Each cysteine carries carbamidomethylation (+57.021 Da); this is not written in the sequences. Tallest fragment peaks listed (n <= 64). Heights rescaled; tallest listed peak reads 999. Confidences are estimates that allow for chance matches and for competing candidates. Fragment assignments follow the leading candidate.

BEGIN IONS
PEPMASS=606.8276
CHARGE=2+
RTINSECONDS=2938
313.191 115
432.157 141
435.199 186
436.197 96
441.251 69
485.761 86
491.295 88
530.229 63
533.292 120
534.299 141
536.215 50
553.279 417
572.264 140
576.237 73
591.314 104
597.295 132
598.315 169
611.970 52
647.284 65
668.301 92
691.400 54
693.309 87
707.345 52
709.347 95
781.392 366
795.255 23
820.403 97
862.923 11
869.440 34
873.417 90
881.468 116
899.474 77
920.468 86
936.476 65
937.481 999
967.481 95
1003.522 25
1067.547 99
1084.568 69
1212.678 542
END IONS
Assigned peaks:
y4	553.279
y5	668.301
y6	781.392
y8	937.481
y9(2+)	533.292
b7	820.403
precursor-NH3(2+)	598.315
internal-LDCF	536.215
Top hit: FKGVLDCFVK (almost certain, 99%)
Mods: only the fixed ones | Molecular formula: C57H89N13O14S | Error: +2.8 ppm | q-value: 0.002 | Protein: Uncharacterized protein (CHLRE_06g278750v5, A8J1X0) | Observed mass: 1211.641 Da

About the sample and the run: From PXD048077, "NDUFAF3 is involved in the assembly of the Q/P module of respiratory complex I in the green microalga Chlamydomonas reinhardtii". The sample is from Chlamydomonas reinhardtii. Conditions of this sample: material: purified mitochondria; extract: immunoprecipitation eluate. Protease used: trypsin. MS/MS acquired on Q Exactive.